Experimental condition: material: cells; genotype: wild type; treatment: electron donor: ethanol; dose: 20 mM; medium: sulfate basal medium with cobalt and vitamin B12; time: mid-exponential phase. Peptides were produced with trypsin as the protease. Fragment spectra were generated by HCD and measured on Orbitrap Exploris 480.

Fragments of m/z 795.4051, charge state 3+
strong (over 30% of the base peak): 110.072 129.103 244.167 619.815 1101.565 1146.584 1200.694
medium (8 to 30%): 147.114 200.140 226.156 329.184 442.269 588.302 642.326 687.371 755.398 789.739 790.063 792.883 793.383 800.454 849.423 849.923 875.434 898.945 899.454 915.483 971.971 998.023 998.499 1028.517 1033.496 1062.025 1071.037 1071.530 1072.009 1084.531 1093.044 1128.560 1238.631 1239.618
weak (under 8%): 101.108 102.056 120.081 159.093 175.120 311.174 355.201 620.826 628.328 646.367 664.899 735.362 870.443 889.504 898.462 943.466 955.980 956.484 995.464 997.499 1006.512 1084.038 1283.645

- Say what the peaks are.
  y1 +K at 147.11, y2 +P at 244.17, y5 +NTE at 588.30, y6 +V at 687.37, y7 +L at 800.45, y8 +D at 915.48, y9 +W at 1101.57, y10 +H at 1238.63, y10++ at 619.82, y13++ +SAL at 755.40, y16++ +FND at 943.47, y17++ +G at 971.97, y18++ +L at 1028.52, y19++ +E at 1093.04, y20++ +A at 1128.56, b2 +KA at 200.14, b3 +E at 329.18, b4 +L at 442.27, b6 +GF at 646.37, b8 +ND at 875.43, b10 +SA at 1033.50, b11 +L at 1146.58, b12 +H at 1283.65, b12++ at 642.33, b13++ +W at 735.36, b14++ +D at 792.88, b15++ +L at 849.42, b17++ +VN at 955.98, b18++ +T at 1006.51, b19++ +E at 1071.04, y1-H2O at 129.10, y2-H2O at 226.16, y3-H2O at 355.20, y8-NH3 at 898.46, y9-NH3 at 1084.53, y19-H2O++ at 1084.04, b3-H2O at 311.17, b18-H2O++ at 997.50, b19-H2O++ at 1062.03, a1 at 101.11, precursor-NH3+++ at 789.74, imm(E) at 102.06, imm(H) at 110.07, imm(F) at 120.08, imm(W) at 159.09, b14++ 13C at 793.38, b15++ 13C at 849.92, b17++ 13C at 956.48, b19++ 13C at 1071.53

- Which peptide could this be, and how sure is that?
  KAELGFNDSALHWDLVNTEPK 99%

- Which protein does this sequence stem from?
  Aminopeptidase (C3Y92_09925, A0A4P6HLP9, Solidesulfovibrio carbinolicus), residues 357 to 377.

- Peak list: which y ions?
  y1, y2, y5, y6, y7, y8, y9, y10, y13, y16, y17, y18, y19 and y20.